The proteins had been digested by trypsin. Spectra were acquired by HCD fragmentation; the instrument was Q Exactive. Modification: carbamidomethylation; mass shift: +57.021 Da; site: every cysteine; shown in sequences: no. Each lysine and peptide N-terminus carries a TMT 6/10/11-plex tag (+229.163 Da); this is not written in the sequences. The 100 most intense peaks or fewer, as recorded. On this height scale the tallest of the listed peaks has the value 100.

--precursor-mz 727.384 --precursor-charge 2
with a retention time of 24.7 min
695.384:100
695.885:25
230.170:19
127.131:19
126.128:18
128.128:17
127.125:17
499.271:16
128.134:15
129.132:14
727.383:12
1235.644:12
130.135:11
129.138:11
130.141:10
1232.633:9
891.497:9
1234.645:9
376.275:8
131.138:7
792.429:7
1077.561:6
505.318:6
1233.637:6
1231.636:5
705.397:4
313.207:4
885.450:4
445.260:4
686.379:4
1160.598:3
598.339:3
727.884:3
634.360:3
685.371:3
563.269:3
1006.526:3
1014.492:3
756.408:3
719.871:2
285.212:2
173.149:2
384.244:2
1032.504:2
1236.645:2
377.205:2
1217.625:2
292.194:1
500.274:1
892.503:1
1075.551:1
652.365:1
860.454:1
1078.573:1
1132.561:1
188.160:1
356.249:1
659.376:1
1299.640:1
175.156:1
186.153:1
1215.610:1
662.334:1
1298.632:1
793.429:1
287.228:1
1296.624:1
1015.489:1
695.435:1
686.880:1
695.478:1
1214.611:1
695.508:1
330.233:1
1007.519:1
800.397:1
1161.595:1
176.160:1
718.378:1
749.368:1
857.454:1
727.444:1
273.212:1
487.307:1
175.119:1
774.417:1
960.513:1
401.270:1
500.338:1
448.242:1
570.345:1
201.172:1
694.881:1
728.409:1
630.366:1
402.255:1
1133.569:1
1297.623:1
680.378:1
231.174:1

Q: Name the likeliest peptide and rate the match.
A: M(+15.99)ADVSAEEK (prob. 0.99)

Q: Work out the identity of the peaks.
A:
mz,ion
126.13,reporter ion
127.13,reporter ion
127.13,reporter ion
128.13,reporter ion
128.13,reporter ion
129.13,reporter ion
129.14,reporter ion
130.14,reporter ion
130.14,reporter ion
131.14,reporter ion
230.17,intact tag
231.17,intact tag 13C
376.28,y1
377.21,b1
384.24,b2-CH4SO
448.24,b2
487.31,y2-H2O
499.27,b3-CH4SO
500.27,b3-CH4SO 13C
505.32,y2
563.27,b3
598.34,b4-CH4SO
634.36,y3
662.33,b4
685.37,b5-CH4SO
695.38,prec-CH4SO++
705.40,y4
718.38,prec-H2O++
727.38,prec++
727.88,prec++ 13C
749.37,b5
756.41,b6-CH4SO
774.42,y5-H2O
792.43,y5
793.43,y5 13C
885.45,b7-CH4SO
891.50,y6
892.50,y6 13C
1006.53,y7
1014.49,b8-CH4SO
1015.49,b8-CH4SO 13C
1077.56,y8
1078.57,y8 13C

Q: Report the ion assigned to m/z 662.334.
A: The ion at m/z 662.334 is b4, corresponding to the first 4 residues (MADV), charge 1+.

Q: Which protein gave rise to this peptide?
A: Ubiquitin-associated domain-containing protein 1 (Ubac1, Q5XIR9), residues 103 to 111 (shared; other genes: 1).

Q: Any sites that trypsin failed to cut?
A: Zero.